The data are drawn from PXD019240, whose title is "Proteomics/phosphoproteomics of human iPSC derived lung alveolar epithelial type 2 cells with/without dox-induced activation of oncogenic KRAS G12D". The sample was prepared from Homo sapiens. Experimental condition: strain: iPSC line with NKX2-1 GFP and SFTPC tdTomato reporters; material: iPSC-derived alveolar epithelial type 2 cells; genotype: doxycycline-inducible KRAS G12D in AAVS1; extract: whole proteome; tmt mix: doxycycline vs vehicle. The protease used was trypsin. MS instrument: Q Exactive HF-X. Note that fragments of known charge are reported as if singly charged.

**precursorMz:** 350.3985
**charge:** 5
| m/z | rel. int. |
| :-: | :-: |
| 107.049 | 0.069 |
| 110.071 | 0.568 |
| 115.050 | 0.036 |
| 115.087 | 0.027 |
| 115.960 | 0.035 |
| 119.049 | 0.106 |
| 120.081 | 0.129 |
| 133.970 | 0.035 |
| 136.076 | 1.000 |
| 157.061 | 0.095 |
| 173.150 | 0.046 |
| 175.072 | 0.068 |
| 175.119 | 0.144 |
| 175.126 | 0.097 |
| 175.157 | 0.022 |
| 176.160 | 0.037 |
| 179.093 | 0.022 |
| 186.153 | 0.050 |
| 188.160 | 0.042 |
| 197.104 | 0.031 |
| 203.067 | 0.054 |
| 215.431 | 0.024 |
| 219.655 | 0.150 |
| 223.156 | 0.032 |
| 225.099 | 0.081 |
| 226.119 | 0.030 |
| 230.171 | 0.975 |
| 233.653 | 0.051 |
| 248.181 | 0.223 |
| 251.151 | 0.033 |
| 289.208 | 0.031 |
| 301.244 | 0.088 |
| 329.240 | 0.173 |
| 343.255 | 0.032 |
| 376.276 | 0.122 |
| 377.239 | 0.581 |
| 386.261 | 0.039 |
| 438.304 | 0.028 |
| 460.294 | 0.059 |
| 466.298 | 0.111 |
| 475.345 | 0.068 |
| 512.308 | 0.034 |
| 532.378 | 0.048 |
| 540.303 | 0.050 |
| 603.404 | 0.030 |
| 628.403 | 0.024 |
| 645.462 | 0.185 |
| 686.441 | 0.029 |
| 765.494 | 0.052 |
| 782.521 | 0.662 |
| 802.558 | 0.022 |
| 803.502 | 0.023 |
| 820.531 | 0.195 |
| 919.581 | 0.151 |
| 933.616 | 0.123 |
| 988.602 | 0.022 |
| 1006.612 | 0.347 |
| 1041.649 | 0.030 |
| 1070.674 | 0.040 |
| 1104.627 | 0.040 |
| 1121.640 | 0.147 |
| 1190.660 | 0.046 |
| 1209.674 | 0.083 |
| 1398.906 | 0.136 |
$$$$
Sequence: (+229.16)-FYSDSHHLK(+229.16)R [99%]
Error: -0.6 ppm
Share of listed intensity explained: 67%
Bonds covered: 9 of 9
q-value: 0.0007
Source protein: PHD finger protein 3 (PHF3, Q92576)
Position in protein: 1923-1932
Species: Homo sapiens
Residues whose order the peaks leave open: none
Annotation: 110.071 is H immonium | 120.081 is F immonium | 136.076 is Y immonium | 175.072 is internal SD-CO | 175.119 is y(1) | 197.104 is internal SH-CO | 203.067 is internal SD | 223.156 is internal HL-CO | 225.099 is internal SH | 230.171 is cleaved tag | 251.151 is internal HL | 377.239 is b(1) | 460.294 is y(5)++ | 512.308 is a(2) | 532.378 is y(2) | 540.303 is b(2) | 645.462 is y(3) | 765.494 is y(4)-NH3 | 782.521 is y(4) | 919.581 is y(5) | 988.602 is y(6)-H2O | 1006.612 is y(6) | 1121.640 is y(7) | 1190.660 is y(8)-H2O